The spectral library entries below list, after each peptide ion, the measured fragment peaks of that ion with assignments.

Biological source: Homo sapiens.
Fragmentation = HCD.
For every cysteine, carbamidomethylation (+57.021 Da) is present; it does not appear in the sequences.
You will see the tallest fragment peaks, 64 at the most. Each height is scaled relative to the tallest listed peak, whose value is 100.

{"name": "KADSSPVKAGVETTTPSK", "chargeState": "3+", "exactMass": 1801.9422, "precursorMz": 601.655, "mz": [110.071, 120.080, 129.102, 130.086, 136.076, 141.102, 147.113, 155.117, 157.097, 169.097, 173.128, 182.128, 183.113, 185.091, 197.129, 200.139, 216.134, 234.145, 248.069, 286.102, 298.139, 313.186, 315.167, 325.222, 331.197, 377.112, 432.244, 433.737, 437.717, 442.744, 471.216, 489.229, 506.793, 512.774, 533.292, 543.599, 559.807, 595.649, 595.979, 619.306, 634.337, 657.354, 657.870, 667.338, 685.351, 701.380, 702.378, 706.336, 728.371, 739.371, 744.898, 745.385, 763.381, 766.368, 777.375, 802.408, 813.444, 837.928, 862.454, 874.426, 919.471, 990.507, 1118.610, 1119.598], "I": [11, 4, 100, 7, 4, 4, 12, 7, 4, 3, 7, 3, 4, 6, 3, 4, 3, 6, 5, 3, 3, 4, 6, 4, 38, 5, 6, 5, 4, 4, 3, 9, 3, 6, 3, 3, 7, 5, 9, 3, 11, 4, 7, 5, 20, 3, 6, 15, 3, 3, 5, 5, 16, 6, 7, 9, 4, 14, 3, 7, 19, 20, 5, 3], "label": ["", "", "y1-H2O", "y1-NH3", "", "", "y1", "", "y3-H2O²⁺", "", "", "b2-H2O", "b2-NH3", "int SP", "int PV", "b2", "y2-H2O", "y2", "", "", "b3-NH3", "y3-H2O", "b3", "int PVK", "y3", "", "y4", "b9-H2O²⁺", "", "b9²⁺", "b5-H2O", "b5", "", "", "y5", "", "y11²⁺", "prec-H2O³⁺", "prec-NH3³⁺", "", "y6", "a7", "y13²⁺", "b7-H2O", "b7", "y14²⁺", "", "", "b15-NH3²⁺", "", "y15²⁺", "", "y7", "", "", "y16²⁺", "b8", "y17²⁺", "y8", "", "y9", "y10", "y11", ""]}
Estimated probability: 99%

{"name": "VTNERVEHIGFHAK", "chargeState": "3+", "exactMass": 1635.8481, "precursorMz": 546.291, "mz": [110.071, 115.087, 120.081, 128.107, 129.102, 130.050, 130.086, 133.043, 136.075, 138.091, 143.081, 147.113, 156.076, 171.149, 173.128, 175.119, 186.124, 191.118, 200.139, 201.123, 209.103, 218.149, 219.149, 227.103, 240.133, 324.147, 342.156, 355.207, 405.224, 413.192, 464.575, 469.246, 483.245, 513.268, 528.261, 539.784, 559.299, 568.299, 596.302, 610.298, 610.806, 627.831, 641.827, 645.815, 646.827, 660.826, 661.338, 672.384, 696.359, 710.358, 718.869, 729.353, 754.884, 760.385, 760.886, 769.396, 800.421, 803.440, 809.434, 828.421, 866.411, 965.480, 1184.586, 1282.647], "I": [100, 15, 74, 19, 82, 3, 23, 15, 24, 3, 7, 27, 5, 5, 28, 7, 9, 7, 10, 18, 7, 14, 12, 6, 8, 5, 12, 13, 5, 8, 6, 18, 23, 3, 8, 5, 32, 10, 6, 6, 7, 5, 3, 6, 11, 9, 8, 19, 14, 9, 39, 5, 6, 7, 8, 46, 5, 6, 6, 25, 6, 12, 3, 6], "label": ["immonium H", "", "immonium F", "", "y1-H2O", "", "y1-NH3", "", "", "", "", "y1", "", "", "a2", "", "", "", "y2-H2O", "b2", "int HA", "y2", "", "", "", "", "int GFH", "y3", "y7²⁺", "int GFHA", "", "", "b8²⁺", "y13³⁺", "", "b9²⁺", "y5", "b10²⁺", "", "", "", "", "b11²⁺", "", "", "", "", "y6", "", "b12²⁺", "y12²⁺", "", "", "y13-H2O²⁺", "y13-NH3²⁺", "y13²⁺", "a7", "", "y7", "b7", "", "b8", "", "b11"]}
Estimated probability: 99%